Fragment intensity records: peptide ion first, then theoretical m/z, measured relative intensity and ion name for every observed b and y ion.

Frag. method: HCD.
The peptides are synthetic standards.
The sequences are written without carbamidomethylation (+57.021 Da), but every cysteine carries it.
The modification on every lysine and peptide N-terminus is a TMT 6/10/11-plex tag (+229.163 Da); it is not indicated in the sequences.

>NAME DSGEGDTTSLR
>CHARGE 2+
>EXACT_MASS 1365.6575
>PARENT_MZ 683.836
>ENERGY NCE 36
# m/z, Relative, label
175.119, 46, y1
288.203, 6, y2
345.197, 37, b1
375.235, 4, y3
432.229, 10, b2
476.283, 5, y4
489.251, 7, b3
577.330, 100, y5
618.293, 26, b4
675.315, 24, b5
692.357, 6, y6
749.379, 20, y7
790.342, 95, b6
878.421, 3, y8
891.389, 17, b7
935.443, 11, y9
992.437, 14, b8
1022.475, 52, y10
1079.469, 21, b9
1192.553, 13, b10
$$$$

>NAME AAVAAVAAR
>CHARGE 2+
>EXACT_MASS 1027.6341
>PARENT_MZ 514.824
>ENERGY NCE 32
# m/z, Relative, label
175.119, 100, y1
301.207, 26, b1
372.244, 17, b2
471.313, 20, b3
487.299, 10, y5
542.350, 35, b4
558.336, 20, y6
613.387, 72, b5
657.404, 15, y7
712.456, 69, b6
728.441, 48, y8
783.493, 41, b7
854.530, 33, b8
$$$$

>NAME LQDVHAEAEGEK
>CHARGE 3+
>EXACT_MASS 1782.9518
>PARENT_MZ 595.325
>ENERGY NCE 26
# m/z, Relative, label
343.254, 2, b1
376.276, 19, y1
381.713, 2, y5++
411.737, 78, b5++
447.256, 57, b6++
471.313, 1, b2
481.753, 3, y7++
505.318, 13, y2
511.777, 94, b7++
547.296, 71, b8++
550.283, 24, y8++
562.340, 73, y3
586.340, 100, b3
599.817, 95, y9++
611.817, 76, b9++
640.328, 16, b10++
685.408, 40, b4
691.382, 49, y4
704.849, 13, b11++
762.419, 50, y5
822.467, 11, b5
891.462, 40, y6
893.504, 3, b6
962.499, 38, y7
1022.547, 1, b7
1099.558, 1, y8
$$$$

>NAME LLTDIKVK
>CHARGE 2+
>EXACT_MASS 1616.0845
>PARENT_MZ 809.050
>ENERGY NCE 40
# m/z, Relative, label
343.254, 83, b1
376.276, 60, y1
456.338, 37, b2
473.347, 31, y4++
475.344, 30, y2
530.860, 3, y5++
557.386, 14, b3
571.881, 14, b6++
581.384, 5, y6++
621.415, 5, b7++
637.926, 9, y7++
672.413, 100, b4
785.497, 24, b5
832.602, 36, y3
945.686, 49, y4
1060.713, 19, y5
1142.755, 31, b6
1161.761, 30, y6
1241.823, 11, b7
1274.845, 26, y7
$$$$